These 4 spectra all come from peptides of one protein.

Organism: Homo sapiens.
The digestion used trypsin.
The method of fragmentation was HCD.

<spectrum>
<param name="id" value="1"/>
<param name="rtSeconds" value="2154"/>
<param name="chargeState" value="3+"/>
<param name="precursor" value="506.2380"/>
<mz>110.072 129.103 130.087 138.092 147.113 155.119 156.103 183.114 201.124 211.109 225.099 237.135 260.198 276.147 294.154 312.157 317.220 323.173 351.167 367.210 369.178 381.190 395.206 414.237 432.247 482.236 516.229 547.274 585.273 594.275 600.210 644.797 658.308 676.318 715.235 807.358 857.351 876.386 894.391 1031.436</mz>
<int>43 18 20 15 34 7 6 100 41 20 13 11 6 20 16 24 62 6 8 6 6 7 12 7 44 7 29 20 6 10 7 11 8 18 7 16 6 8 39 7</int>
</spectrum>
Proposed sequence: EVTGVHSMEDN(+0.98)GIK
Est. probability: 99%
Assignments: 110.072 immonium H, 129.103 y1-H2O, 130.087 y1-NH3, 147.113 y1, 201.124 a2, 211.109 b2-H2O, 225.099 HS internal, 237.135 VH internal, 260.198 y2, 317.220 y3, 369.178 b4-H2O, 381.190 GVHS internal, 395.206 TGVH internal, 414.237 y4-H2O, 432.247 y4, 516.229 y9++, 547.274 y5, 585.273 y11-H2O++, 594.275 y11++, 644.797 y12++, 658.308 y6-H2O, 676.318 y6, 807.358 y7, 876.386 y8-H2O, 894.391 y8

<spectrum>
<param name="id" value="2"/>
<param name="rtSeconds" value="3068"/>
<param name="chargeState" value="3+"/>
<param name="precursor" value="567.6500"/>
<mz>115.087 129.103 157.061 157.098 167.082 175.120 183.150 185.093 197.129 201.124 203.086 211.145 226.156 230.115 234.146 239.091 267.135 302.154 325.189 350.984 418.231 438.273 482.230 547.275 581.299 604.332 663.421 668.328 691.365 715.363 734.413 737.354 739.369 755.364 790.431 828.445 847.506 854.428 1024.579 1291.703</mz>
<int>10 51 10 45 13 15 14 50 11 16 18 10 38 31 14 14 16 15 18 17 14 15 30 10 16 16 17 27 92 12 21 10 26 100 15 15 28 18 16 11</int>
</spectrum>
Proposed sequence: PSPKPLNLVSSVTM(+15.99)SK
Est. probability: 99%
Assignments: 129.103 y1-H2O, 157.098 a2, 167.082 b2-H2O, 183.150 PL-CO internal, 185.093 b2, 201.124 VT internal, 211.145 PL internal, 226.156 PK internal, 234.146 y2, 325.189 PLN internal, 418.231 y4-CH4SO, 438.273 PLNL internal, 482.230 y4, 581.299 y5, 604.332 y6-CH4SO, 663.421 PKPLNL internal, 668.328 y6, 691.365 y7-CH4SO, 737.354 y7-H2O, 755.364 y7, 790.431 y8-CH4SO, 847.506 b8, 854.428 y8, 1291.703 y12

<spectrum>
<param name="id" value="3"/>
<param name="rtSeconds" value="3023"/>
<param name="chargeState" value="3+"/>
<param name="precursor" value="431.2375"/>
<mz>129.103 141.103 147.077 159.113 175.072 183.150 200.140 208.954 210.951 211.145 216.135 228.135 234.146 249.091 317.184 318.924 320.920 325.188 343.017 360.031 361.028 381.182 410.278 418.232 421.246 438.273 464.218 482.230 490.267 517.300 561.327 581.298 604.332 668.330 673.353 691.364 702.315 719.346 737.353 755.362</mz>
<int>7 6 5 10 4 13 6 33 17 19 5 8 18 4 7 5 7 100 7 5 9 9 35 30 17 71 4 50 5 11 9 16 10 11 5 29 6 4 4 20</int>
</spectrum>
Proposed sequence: PLNLVSSVTM(+15.99)SK
Est. probability: 99%
Assignments: 129.103 y1-H2O, 147.077 SS-CO internal, 175.072 SS internal, 183.150 a2, 200.140 LN-CO internal, 211.145 b2, 216.135 y2-H2O, 228.135 LN internal, 234.146 y2, 249.091 TM(+15.99) internal, 317.184 y3-CH4SO, 325.188 b3, 381.182 y3, 410.278 a4, 418.232 y4-CH4SO, 421.246 b4-NH3, 438.273 b4, 464.218 y4-H2O, 482.230 y4, 517.300 y5-CH4SO, 581.298 y5, 604.332 y6-CH4SO, 668.330 y6, 691.364 y7-CH4SO, 737.353 y7-H2O, 755.362 y7

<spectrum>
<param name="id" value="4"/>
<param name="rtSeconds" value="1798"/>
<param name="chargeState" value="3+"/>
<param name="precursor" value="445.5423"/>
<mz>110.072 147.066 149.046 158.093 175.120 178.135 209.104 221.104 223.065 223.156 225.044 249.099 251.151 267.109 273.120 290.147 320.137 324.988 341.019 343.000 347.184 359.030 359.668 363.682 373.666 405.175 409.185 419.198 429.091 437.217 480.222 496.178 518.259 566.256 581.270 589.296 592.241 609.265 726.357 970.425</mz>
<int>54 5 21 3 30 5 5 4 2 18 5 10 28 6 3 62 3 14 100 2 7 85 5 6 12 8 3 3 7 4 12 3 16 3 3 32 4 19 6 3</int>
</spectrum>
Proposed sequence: HLNN(+0.98)EHALDDR
Est. probability: 98%
Assignments: 110.072 immonium H, 158.093 y1-NH3, 175.120 y1, 209.104 HA internal, 223.156 a2, 249.099 EH-H2O internal, 251.151 b2, 267.109 EH internal, 273.120 y2-NH3, 290.147 y2, 347.184 b3-H2O, 363.682 y6++, 373.666 b6++, 405.175 y3, 409.185 b7++, 419.198 y7-H2O++, 437.217 HALD internal, 480.222 b4, 496.178 NN(+0.98)EH internal, 518.259 y4, 581.270 a5, 589.296 y5, 592.241 b5-NH3, 609.265 b5, 726.357 y6, 970.425 y8

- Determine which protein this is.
  Forkhead box protein P2 (FOXP2, O15409).

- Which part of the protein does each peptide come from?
  EVTGVHSMEDNGIK (272-285), HLNNEHALDDR (366-376), PSPKPLNLVSSVTMSK (418-433), PLNLVSSVTMSK (422-433).

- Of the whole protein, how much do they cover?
  6%, that is 41 of 715 residues.